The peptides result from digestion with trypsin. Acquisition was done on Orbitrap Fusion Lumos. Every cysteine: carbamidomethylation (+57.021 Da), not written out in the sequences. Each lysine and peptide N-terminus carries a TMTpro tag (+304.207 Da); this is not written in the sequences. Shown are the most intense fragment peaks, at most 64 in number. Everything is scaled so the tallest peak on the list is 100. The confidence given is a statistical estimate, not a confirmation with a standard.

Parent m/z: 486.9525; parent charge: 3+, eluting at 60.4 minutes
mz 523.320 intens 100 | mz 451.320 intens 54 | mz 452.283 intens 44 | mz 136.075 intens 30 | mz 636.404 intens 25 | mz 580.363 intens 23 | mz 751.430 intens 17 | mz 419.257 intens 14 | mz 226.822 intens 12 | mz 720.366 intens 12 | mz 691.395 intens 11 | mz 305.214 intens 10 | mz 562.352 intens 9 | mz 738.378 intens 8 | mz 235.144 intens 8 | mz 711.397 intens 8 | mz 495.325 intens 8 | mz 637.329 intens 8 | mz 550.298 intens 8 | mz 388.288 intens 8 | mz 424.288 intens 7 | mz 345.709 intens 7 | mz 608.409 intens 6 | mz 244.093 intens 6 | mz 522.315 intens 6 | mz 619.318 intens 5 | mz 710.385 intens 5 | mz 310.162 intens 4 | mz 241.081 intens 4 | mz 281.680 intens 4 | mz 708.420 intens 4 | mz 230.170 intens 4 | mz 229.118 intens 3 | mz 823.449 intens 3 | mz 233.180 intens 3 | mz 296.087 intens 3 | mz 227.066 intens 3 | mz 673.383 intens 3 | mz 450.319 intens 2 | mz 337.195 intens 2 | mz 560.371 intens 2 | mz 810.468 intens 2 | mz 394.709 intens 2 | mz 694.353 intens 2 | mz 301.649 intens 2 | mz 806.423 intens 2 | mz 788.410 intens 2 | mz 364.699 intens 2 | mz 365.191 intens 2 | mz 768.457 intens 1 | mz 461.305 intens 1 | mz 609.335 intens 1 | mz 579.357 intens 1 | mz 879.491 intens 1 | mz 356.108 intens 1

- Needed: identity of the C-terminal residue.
  K (lysine).

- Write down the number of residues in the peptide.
  Its length is 7 residues.

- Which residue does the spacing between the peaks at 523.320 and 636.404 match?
  Subtraction gives 113.084, which matches the residue mass of leucine or isoleucine (L/I) (113.084).

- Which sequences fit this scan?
  - FAIDQEK | 99%

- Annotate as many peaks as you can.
  229.118 [internal-ID], 244.093 [internal-DQ], 281.680 [y2-H2O++], 305.214 [tag ion], 345.709 [y3-H2O++], 424.288 [a1], 451.320 [y1], 452.283 [b1], 495.325 [a2], 523.320 [b2], 562.352 [y2-H2O], 580.363 [y2], 608.409 [a3], 636.404 [b3], 691.395 [y3-NH3], 708.420 [y3], 751.430 [b4], 806.423 [y4-NH3], 823.449 [y4], 879.491 [b5]

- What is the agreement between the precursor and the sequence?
  Since the calculated m/z is 486.9531, the error works out to -1.3 ppm.

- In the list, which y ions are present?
  y1, y2, y3 and y4.

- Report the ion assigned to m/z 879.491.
  At m/z 879.491: b5, corresponding to the first 5 residues (FAIDQ), charge 1+.

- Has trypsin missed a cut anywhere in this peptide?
  Missed cleavages: none.